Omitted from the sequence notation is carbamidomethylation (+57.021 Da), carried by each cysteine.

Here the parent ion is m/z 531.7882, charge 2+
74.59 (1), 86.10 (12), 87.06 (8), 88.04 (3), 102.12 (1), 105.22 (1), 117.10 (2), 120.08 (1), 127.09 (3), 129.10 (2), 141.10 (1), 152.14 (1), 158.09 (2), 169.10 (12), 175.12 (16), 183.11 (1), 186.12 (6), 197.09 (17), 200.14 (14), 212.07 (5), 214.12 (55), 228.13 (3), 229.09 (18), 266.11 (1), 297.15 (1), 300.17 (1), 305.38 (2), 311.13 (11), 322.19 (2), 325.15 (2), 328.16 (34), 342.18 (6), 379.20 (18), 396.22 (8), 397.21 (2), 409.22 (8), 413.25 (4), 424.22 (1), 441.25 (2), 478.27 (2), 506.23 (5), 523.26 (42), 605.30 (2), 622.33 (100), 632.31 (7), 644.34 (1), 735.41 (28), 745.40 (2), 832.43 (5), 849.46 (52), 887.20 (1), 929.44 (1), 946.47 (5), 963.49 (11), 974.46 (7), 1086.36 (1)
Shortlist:
1) VNNIVNSFR: 99%
PTMs: none
Chemical formula: C46H75N15O14
Monoisotopic mass: 1061.5618 Da
Backbone bonds with an ion: 8 of 8
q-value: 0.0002
Protein match: Translationally-controlled tumor protein homolog (BJF96_g3168, A0A2J8C9B1)
Location: 64-72
Neutral mass: 1061.562 Da
Order not shown by the fragments: none
Peak identities: L/I immonium at 86.10, N immonium at 87.06, F immonium at 120.08, y1-NH3 at 158.09, y1 at 175.12, a2 at 186.12, b2-NH3 at 197.09, internal-NI-CO at 200.14, b2 at 214.12, internal-NI at 228.13, internal-NN at 229.09, a3 at 300.17, b3-NH3 at 311.13, y2 at 322.19, b3 at 328.16, internal-NNI at 342.18, y3 at 409.22, a4 at 413.25, b4-NH3 at 424.22, b4 at 441.25, y4-NH3 at 506.23, y4 at 523.26, y5-NH3 at 605.30, y5 at 622.33, y6 at 735.41, y7-NH3 at 832.43, y7 at 849.46, y8-NH3 at 946.47, y8 at 963.49

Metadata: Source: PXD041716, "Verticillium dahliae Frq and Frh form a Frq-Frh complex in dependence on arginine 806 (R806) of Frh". Biological source: Verticillium dahliae JR2. Experimental condition: strain: JR2; material: mycelium; medium: simulated xylem medium; time: 2 days; extract: GFP pull-down eluate. Protease: trypsin. The instrument used was Q Exactive HF. Processing: isotope clusters collapsed and converted to charge 1; other peaks left as measured.